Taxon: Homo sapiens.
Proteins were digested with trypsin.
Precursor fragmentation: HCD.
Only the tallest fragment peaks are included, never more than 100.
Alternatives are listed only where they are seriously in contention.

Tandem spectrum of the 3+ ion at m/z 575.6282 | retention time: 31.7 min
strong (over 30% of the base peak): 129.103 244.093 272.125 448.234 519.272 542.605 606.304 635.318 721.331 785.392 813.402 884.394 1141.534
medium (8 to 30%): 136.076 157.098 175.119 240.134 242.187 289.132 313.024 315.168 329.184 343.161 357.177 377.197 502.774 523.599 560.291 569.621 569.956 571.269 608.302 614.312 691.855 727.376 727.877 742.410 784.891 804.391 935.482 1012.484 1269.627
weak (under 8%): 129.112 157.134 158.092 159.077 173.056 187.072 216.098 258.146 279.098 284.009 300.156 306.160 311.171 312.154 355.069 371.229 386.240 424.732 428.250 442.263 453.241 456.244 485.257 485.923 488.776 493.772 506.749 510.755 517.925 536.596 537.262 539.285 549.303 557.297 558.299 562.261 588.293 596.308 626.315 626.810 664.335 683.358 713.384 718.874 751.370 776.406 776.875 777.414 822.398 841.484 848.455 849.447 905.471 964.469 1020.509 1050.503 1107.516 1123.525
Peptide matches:
1. VGDALKEKYDSAAAMR (0.99)
PTMs: none | Intensity explained: 87% | Backbone bonds with an ion: 15 of 15 | Source protein: Protein Wnt-5a (WNT5A, P41221) | Position in protein: 262-277
Fragment ions: {"a2": 129.103, "imm. R": 129.112, "imm. Y": 136.076, "b2": 157.098, "y1-NH3": 158.092, "internal-SA": 159.077, "internal-GD": 173.056, "y1": 175.119, "internal-DA": 187.072, "internal-KE-H2O": 240.134, "internal-LK": 242.187, "internal-GDA": 244.093, "internal-KE": 258.146, "b3": 272.125, "internal-YD": 279.098, "y2-NH3": 289.132, "internal-DAL": 300.156, "y2": 306.160, "a4": 315.168, "b4": 343.161, "internal-GDAL": 357.177, "internal-LKE": 371.229, "y3": 377.197, "internal-KEK": 386.240, "a5": 428.250, "internal-ALKE": 442.263, "y4": 448.234, "b5": 456.244, "y13(3+)": 485.257, "b9-H2O(2+)": 493.772, "b9(2+)": 502.774, "y9(2+)": 506.749, "y5": 519.272, "y14(3+)": 523.599, "y15(3+)": 542.605, "internal-KEKY": 549.303, "b10(2+)": 560.291, "y10-H2O(2+)": 562.261, "p-H2O(3+)": 569.621, "p-NH3(3+)": 569.956, "y10(2+)": 571.269, "y6-H2O": 588.293, "y6": 606.304, "y11-H2O(2+)": 626.315, "y11-NH3(2+)": 626.810, "y11(2+)": 635.318, "y12(2+)": 691.855, "b7": 713.384, "y7": 721.331, "y13(2+)": 727.376, "y13(2+) isotope": 727.877, "y14(2+)": 784.891, "y14(2+) isotope": 785.392, "y15-H2O(2+)": 804.391, "y15(2+)": 813.402, "b8": 841.484, "y8": 884.394, "y9": 1012.484, "y10-H2O": 1123.525, "y10": 1141.534, "y11": 1269.627}